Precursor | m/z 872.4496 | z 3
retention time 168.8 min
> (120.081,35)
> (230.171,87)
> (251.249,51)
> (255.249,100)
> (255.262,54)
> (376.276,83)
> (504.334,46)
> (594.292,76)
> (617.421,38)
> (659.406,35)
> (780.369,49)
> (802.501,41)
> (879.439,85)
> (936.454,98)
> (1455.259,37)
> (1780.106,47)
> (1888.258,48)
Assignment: (tmt)-GFC(cam)WVGFSTEEGLNNALQK(tmt)
Reliability: 0.90
Modified residues: a TMT 6/10/11-plex tag on the N-terminus, carbamidomethylation on C3 and a TMT 6/10/11-plex tag on K19
Chemical formula: C112[13C]8H181N27[15N]2O34S
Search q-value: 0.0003
Source protein: SRA stem-loop interacting RNA binding protein (A0A3Q2CX79)
Location: 51-69
Organism: Cyprinodon variegatus
Observed mass: 2614.327 Da
Residues whose order the peaks leave open: G1-C3, F7-N14, N15-A16
Fragment annotation:
m/z 120.08: imm. F
m/z 230.17: tag ion
m/z 376.28: y1
m/z 504.33: y2
m/z 594.29: b3
m/z 617.42: y3
m/z 780.37: b4
m/z 802.50: y5
m/z 879.44: b5
m/z 936.45: b6

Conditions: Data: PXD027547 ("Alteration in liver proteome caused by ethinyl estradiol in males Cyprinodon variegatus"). The sample was sourced from Cyprinodon variegatus. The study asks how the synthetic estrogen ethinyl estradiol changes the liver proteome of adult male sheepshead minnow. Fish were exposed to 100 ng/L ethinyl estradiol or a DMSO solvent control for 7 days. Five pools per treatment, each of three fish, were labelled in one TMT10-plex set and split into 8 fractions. Sample conditions: run type: fraction series; material: liver; sex: male; TMT mix: 5 ethinyl estradiol 100 ng/L pools and 5 solvent control (DMSO) pools; time: 7 days exposure. The protease used was trypsin. Measurements were performed with LTQ Orbitrap Elite as the instrument.